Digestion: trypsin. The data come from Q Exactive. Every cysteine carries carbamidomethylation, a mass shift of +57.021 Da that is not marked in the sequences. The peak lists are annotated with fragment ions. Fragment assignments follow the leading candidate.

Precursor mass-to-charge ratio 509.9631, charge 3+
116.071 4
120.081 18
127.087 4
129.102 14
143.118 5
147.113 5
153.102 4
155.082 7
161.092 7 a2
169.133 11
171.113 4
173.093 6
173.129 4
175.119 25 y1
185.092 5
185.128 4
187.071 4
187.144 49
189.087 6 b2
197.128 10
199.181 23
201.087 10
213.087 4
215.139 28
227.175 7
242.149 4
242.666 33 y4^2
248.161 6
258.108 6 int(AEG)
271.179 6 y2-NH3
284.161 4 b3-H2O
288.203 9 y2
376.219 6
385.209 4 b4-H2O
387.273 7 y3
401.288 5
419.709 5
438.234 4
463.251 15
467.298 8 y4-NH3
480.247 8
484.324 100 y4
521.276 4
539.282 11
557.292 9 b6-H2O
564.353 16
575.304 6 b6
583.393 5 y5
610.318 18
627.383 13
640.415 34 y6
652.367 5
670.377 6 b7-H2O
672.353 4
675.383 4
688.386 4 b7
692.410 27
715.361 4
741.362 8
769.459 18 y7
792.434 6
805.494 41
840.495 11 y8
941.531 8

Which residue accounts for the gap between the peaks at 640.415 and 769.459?
Observed 129.044, residue mass 129.043, matched to glutamate (E).

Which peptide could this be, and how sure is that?
1. TSLTTALAEGVPVIR	99%

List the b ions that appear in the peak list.
b2, b6 and b7.

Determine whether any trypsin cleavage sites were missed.
Missed sites: 0.

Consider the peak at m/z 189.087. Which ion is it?
That's b2 at m/z 189.087, in other words the first 2 residues (TS), charge 1+.